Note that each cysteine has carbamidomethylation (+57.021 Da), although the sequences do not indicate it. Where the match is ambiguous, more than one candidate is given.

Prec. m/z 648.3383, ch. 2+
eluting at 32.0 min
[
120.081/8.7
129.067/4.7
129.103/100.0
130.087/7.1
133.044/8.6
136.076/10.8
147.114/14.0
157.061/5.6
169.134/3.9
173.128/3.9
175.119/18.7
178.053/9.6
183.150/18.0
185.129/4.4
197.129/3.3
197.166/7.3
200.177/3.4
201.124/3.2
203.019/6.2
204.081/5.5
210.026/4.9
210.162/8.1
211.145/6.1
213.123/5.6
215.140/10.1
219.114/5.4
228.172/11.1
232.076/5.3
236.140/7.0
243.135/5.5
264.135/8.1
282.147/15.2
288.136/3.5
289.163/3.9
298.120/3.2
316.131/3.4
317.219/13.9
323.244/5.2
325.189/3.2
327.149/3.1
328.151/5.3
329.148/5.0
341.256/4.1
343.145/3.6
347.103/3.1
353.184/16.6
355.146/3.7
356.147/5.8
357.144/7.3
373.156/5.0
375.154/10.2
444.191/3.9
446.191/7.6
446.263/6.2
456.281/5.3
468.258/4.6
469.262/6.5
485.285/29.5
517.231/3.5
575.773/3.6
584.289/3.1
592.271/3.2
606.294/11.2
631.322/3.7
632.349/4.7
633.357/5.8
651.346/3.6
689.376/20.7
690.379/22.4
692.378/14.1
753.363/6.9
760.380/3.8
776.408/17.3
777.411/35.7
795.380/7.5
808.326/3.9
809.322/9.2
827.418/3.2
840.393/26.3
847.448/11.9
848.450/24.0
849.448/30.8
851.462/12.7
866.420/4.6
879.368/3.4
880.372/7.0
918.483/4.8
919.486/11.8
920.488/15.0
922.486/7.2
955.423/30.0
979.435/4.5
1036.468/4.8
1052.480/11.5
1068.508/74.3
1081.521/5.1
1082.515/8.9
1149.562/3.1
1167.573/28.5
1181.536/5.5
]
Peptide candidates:
1. KVLDSFCEGLK (prob. 99%)
Bond coverage: 10 of 10
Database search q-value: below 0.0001
Organism: Bos taurus
Residues whose order the peaks leave open: none
Interpreted peaks: 120.081 -> imm(F) | 129.103 -> y1-H2O | 130.087 -> y1-NH3 | 133.044 -> imm(C(cam)) | 147.114 -> y1 | 200.177 -> a2 | 210.162 -> b2-H2O | 211.145 -> b2-NH3 | 228.172 -> b2 | 317.219 -> y3 | 323.244 -> b3-H2O | 341.256 -> b3 | 347.103 -> CEG internal | 446.263 -> y4 | 456.281 -> b4 | 575.773 -> y10-NH3^2 | 584.289 -> y10^2 | 606.294 -> y5 | 690.379 -> b6 | 753.363 -> y6 | 840.393 -> y7 | 955.423 -> y8 | 1036.468 -> b9 | 1068.508 -> y9 | 1149.562 -> b10 | 1167.573 -> y10

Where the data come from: The sample derives from Homo sapiens. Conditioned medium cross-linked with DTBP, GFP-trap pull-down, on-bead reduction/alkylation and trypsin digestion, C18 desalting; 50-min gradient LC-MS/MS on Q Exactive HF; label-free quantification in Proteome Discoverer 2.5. Experimental condition: material: conditioned medium; extract: GFP-trap immunoprecipitation after DTBP cross-linking. Digestion: trypsin. These are HCD spectra acquired on Q Exactive HF.